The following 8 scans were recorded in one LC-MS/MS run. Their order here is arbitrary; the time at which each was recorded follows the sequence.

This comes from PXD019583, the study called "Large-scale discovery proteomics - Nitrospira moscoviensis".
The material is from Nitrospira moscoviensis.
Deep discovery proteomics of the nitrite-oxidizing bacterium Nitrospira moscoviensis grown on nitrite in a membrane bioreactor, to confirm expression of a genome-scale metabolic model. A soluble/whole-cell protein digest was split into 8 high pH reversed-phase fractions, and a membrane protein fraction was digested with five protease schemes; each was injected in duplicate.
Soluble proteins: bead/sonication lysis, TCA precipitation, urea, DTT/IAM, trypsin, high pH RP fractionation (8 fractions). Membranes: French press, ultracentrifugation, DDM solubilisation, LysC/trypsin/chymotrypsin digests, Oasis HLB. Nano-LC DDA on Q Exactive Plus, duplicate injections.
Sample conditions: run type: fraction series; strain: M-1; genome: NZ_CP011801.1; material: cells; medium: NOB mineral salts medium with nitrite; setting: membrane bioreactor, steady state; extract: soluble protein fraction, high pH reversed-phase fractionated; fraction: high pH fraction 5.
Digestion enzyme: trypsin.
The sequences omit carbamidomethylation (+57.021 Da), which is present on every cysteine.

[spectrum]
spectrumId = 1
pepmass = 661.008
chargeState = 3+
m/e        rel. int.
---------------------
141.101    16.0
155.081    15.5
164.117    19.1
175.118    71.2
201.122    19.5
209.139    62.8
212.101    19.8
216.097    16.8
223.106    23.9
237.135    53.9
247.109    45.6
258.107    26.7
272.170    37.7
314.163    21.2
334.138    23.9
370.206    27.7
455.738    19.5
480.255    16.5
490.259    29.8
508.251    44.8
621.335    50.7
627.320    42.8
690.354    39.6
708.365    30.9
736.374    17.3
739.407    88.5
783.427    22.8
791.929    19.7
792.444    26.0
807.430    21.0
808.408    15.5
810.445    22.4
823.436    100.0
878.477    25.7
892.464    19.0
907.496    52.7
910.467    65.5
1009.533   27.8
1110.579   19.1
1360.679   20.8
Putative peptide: HVEAAISYTVSPVHSIDR (prob. 99%)
Fragment annotation: 175.118 -> y1; 490.259 -> y4; 627.320 -> y5; 314.163 -> y5²⁺; 823.436 -> y7; 910.467 -> y8; 455.738 -> y8²⁺; 1009.533 -> y9; 1110.579 -> y10; 1360.679 -> y12; 237.135 -> b2; 508.251 -> b5; 621.335 -> b6; 708.365 -> b7; 892.464 -> y8-H2O; 690.354 -> b7-H2O; 209.139 -> a2; 480.255 -> a5; 201.122 -> internal IS
Elution time: 47.5 minutes

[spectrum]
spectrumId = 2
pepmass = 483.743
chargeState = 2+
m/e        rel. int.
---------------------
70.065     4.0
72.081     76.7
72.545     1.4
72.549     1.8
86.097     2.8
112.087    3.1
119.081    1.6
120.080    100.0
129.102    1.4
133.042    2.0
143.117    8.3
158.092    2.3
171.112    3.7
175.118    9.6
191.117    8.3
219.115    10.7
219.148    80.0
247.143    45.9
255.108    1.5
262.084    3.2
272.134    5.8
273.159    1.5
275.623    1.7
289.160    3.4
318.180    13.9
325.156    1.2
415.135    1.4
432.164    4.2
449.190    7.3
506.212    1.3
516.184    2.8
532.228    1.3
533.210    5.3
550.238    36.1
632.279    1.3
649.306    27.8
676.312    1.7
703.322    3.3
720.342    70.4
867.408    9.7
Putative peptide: VFAVTCNR (prob. 99%)
Fragment annotation: 175.118 -> y1; 289.160 -> y2; 449.190 -> y3; 550.238 -> y4; 275.623 -> y4²⁺; 649.306 -> y5; 325.156 -> y5²⁺; 720.342 -> y6; 867.408 -> y7; 247.143 -> b2; 318.180 -> b3; 158.092 -> y1-NH3; 272.134 -> y2-NH3; 432.164 -> y3-NH3; 532.228 -> y4-H2O; 533.210 -> y4-NH3; 632.279 -> y5-NH3; 703.322 -> y6-NH3; 219.148 -> a2; 143.117 -> internal AV-CO; 171.112 -> internal AV; 262.084 -> internal TC; 72.081 -> V immonium; 112.087 -> R-NH3 immonium; 120.080 -> F immonium; 133.042 -> C(cam) immonium
Elution time: 24.9 minutes

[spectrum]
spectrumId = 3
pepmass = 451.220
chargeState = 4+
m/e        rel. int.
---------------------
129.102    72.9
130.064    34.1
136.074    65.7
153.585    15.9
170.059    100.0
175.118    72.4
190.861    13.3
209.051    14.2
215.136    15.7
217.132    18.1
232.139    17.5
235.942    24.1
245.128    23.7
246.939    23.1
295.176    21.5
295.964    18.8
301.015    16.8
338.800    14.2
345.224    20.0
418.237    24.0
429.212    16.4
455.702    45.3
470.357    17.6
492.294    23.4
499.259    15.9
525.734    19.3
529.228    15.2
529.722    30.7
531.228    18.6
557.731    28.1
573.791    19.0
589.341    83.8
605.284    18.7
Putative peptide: KGGGEASAHDM(+15.99)GVPFLGR (prob. 99%)
Fragment annotation: 175.118 -> y1; 232.139 -> y2; 345.224 -> y3; 492.294 -> y4; 589.341 -> y5; 295.176 -> y5²⁺; 429.212 -> b5; 455.702 -> b10²⁺; 529.228 -> b11²⁺; 557.731 -> b12²⁺
Elution time: 35.0 minutes

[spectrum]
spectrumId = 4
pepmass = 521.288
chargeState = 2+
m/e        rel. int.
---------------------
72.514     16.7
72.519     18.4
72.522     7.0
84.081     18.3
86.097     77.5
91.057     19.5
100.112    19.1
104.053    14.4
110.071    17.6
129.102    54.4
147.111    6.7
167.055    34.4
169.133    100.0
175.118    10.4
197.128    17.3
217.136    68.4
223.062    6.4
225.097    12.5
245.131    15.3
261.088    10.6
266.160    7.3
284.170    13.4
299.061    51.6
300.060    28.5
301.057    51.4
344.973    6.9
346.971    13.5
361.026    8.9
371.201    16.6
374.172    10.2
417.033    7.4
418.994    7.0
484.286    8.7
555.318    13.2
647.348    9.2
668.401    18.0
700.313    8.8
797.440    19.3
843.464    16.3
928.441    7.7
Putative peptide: LMEIALSHK (prob. 99%)
Fragment annotation: 147.111 -> y1; 284.170 -> y2; 371.201 -> y3; 484.286 -> y4; 555.318 -> y5; 668.401 -> y6; 797.440 -> y7; 245.131 -> b2; 374.172 -> b3; 129.102 -> y1-H2O; 266.160 -> y2-H2O; 217.136 -> a2; 84.081 -> K-NH3 immonium; 86.097 -> L/I immonium; 104.053 -> M immonium; 110.071 -> H immonium
Elution time: 33.8 minutes

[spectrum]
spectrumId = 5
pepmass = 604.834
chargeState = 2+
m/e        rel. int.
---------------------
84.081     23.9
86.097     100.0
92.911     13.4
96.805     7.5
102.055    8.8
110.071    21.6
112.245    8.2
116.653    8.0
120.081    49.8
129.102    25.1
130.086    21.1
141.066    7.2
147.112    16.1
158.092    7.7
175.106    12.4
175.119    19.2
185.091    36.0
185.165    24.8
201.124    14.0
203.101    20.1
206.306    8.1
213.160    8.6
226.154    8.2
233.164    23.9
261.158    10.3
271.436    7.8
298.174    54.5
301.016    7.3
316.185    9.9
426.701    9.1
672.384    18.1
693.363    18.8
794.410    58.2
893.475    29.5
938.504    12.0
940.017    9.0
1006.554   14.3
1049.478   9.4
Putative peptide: TTLVTGSFVQR (prob. 99%)
Fragment annotation: 175.119 -> y1; 693.363 -> y6; 794.410 -> y7; 893.475 -> y8; 1006.554 -> y9; 203.101 -> b2; 316.185 -> b3; 158.092 -> y1-NH3; 185.091 -> b2-H2O; 298.174 -> b3-H2O; 175.106 -> a2; 185.165 -> internal LV-CO; 201.124 -> internal VT; 213.160 -> internal LV; 86.097 -> L/I immonium; 120.081 -> F immonium
Elution time: 44.6 minutes

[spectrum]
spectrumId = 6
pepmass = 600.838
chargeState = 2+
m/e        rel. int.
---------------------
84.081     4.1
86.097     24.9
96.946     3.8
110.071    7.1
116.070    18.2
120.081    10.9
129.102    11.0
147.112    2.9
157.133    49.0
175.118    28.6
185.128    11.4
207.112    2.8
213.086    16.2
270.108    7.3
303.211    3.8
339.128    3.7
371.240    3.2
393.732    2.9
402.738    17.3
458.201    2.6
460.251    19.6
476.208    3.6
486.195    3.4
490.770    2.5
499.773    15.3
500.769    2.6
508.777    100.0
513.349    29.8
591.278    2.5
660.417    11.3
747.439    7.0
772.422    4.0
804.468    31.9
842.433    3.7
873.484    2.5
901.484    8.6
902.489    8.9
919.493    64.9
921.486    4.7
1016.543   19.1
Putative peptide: ALPDGSMIRLK (prob. 99%)
Fragment annotation: 147.112 -> y1; 660.417 -> y5; 804.468 -> y7; 402.738 -> y7²⁺; 919.493 -> y8; 460.251 -> y8²⁺; 1016.543 -> y9; 508.777 -> y9²⁺; 185.128 -> b2; 129.102 -> y1-H2O; 393.732 -> y7-H2O²⁺; 901.484 -> y8-H2O; 499.773 -> y9-H2O²⁺; 157.133 -> a2; 213.086 -> internal PD; 270.108 -> internal PDG; 84.081 -> K-NH3 immonium; 86.097 -> L/I immonium; 902.489 -> y8-H2O isotope
Elution time: 41.7 minutes

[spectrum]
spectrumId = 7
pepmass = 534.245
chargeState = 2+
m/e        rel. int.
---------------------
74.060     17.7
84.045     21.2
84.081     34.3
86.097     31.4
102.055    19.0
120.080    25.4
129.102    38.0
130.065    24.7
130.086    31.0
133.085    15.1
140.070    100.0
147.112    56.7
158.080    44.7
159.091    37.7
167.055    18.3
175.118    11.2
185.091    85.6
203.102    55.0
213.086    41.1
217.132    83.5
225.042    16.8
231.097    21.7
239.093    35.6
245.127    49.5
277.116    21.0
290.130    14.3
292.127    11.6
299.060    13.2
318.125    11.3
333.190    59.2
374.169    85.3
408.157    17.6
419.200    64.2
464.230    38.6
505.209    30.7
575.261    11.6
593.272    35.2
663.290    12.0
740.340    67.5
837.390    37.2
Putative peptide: ETPFEMWK (prob. 99%)
Fragment annotation: 147.112 -> y1; 333.190 -> y2; 464.230 -> y3; 593.272 -> y4; 740.340 -> y5; 837.390 -> y6; 419.200 -> y6²⁺; 231.097 -> b2; 129.102 -> y1-H2O; 130.086 -> y1-NH3; 575.261 -> y4-H2O; 213.086 -> b2-H2O; 102.055 -> a1; 203.102 -> a2; 217.132 -> internal PF-CO; 245.127 -> internal PF; 277.116 -> internal FE; 290.130 -> internal MW-CO; 318.125 -> internal MW; 374.169 -> internal PFE; 408.157 -> internal FEM; 505.209 -> internal PFEM; 74.060 -> T immonium; 84.045 -> E-H2O immonium; 84.081 -> K-NH3 immonium; 120.080 -> F immonium; 159.091 -> W immonium
Elution time: 64.8 minutes

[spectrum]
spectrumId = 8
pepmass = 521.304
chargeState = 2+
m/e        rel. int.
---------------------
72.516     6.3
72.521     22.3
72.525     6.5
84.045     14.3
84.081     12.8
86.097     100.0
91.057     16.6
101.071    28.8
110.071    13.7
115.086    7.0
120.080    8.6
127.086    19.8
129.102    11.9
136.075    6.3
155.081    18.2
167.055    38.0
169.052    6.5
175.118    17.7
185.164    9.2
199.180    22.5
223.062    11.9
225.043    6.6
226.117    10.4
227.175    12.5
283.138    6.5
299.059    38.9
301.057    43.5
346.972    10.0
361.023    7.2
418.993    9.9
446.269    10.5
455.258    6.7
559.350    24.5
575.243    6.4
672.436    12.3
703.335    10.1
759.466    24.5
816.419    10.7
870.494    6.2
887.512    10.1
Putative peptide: GPQSLITVAR (prob. 99%)
Fragment annotation: 175.118 -> y1; 446.269 -> y4; 559.350 -> y5; 672.436 -> y6; 759.466 -> y7; 887.512 -> y8; 155.081 -> b2; 283.138 -> b3; 870.494 -> y8-NH3; 127.086 -> a2; 84.045 -> Q-NH3 immonium; 86.097 -> L/I immonium; 101.071 -> Q immonium
Elution time: 40.1 minutes